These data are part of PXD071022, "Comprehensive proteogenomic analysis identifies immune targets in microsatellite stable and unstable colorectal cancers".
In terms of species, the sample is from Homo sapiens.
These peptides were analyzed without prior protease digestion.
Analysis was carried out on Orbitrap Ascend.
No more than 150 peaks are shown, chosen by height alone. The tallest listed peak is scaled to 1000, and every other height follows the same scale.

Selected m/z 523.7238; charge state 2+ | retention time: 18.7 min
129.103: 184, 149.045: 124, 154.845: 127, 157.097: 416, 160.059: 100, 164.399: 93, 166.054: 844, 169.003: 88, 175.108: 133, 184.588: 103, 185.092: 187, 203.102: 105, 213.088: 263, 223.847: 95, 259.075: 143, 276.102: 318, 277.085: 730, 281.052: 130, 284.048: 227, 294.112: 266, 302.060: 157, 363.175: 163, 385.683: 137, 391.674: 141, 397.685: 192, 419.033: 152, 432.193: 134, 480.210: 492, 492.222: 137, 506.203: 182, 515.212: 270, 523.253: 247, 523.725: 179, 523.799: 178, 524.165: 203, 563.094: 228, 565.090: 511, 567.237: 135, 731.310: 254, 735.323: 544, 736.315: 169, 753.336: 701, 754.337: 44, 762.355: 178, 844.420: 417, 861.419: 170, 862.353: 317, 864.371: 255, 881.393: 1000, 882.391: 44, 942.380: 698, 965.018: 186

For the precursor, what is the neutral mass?
Applying (m/z − 1.00728) × 2 yields 1045.433 Da.

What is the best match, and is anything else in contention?
  SPMNHSVQM(ox) - firm, 99%

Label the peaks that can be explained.
a2 157.10
y1 166.05
b2 185.09
y2-H2O 276.10
y2-NH3 277.09
y2 294.11
b8-H2O(2+) 432.19
y4 480.21
precursor-NH3(2+) 515.21
precursor(2+) 523.73
b5 567.24
y6 731.31
b7-H2O 735.32
b7-NH3 736.32
b7 753.34
b7 isotope 754.34
y7 862.35
b8-NH3 864.37
b8 881.39
b8 isotope 882.39
y8-NH3 942.38

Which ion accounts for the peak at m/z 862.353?
What appears at m/z 862.353 is y7, namely the last 7 residues (MNHSVQM), charge 1+.

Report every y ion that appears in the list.
y1, y2, y4, y6 and y7.